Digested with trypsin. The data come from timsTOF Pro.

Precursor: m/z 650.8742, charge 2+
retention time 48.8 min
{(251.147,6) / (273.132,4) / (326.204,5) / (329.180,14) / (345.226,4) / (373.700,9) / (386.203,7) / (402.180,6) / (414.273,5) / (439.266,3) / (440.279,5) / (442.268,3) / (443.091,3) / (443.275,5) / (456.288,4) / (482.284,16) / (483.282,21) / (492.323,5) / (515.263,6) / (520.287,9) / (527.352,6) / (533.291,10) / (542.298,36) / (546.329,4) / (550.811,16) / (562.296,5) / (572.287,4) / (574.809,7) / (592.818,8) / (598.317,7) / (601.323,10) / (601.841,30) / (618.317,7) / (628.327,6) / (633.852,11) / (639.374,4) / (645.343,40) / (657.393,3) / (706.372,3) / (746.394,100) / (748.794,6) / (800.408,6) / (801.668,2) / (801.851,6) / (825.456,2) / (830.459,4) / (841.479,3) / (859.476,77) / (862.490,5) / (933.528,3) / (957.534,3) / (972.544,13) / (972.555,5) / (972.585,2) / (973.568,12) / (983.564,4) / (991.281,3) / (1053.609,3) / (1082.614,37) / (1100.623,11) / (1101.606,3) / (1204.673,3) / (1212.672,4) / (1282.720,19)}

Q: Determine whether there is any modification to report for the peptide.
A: No, nothing to report.

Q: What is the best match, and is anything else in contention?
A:
  VTQIITYHLGR (0.99)

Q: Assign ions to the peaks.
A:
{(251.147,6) n/a / (273.132,4) n/a / (326.204,5) n/a / (329.180,14) b3 / (345.226,4) y3 / (373.700,9) y6^2 / (386.203,7) n/a / (402.180,6) n/a / (414.273,5) a4 / (439.266,3) n/a / (440.279,5) n/a / (442.268,3) b4 / (443.091,3) n/a / (443.275,5) n/a / (456.288,4) n/a / (482.284,16) y4 / (483.282,21) n/a / (492.323,5) n/a / (515.263,6) internal ITYH / (520.287,9) n/a / (527.352,6) n/a / (533.291,10) n/a / (542.298,36) y9-NH3^2 / (546.329,4) n/a / (550.811,16) y9^2 / (562.296,5) n/a / (572.287,4) n/a / (574.809,7) n/a / (592.818,8) y10-NH3^2 / (598.317,7) n/a / (601.323,10) n/a / (601.841,30) n/a / (618.317,7) n/a / (628.327,6) y5-NH3 / (633.852,11) n/a / (639.374,4) b6-NH3 / (645.343,40) y5 / (657.393,3) n/a / (706.372,3) n/a / (746.394,100) y6 / (748.794,6) n/a / (800.408,6) n/a / (801.668,2) n/a / (801.851,6) n/a / (825.456,2) n/a / (830.459,4) n/a / (841.479,3) y7-H2O / (859.476,77) y7 / (862.490,5) n/a / (933.528,3) n/a / (957.534,3) n/a / (972.544,13) n/a / (972.555,5) y8 / (972.585,2) n/a / (973.568,12) n/a / (983.564,4) n/a / (991.281,3) n/a / (1053.609,3) n/a / (1082.614,37) y9-H2O / (1100.623,11) y9 / (1101.606,3) n/a / (1204.673,3) n/a / (1212.672,4) n/a / (1282.720,19) n/a}

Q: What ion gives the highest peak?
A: At m/z 746.394: y6, corresponding to the last 6 residues (TYHLGR), charge 1+.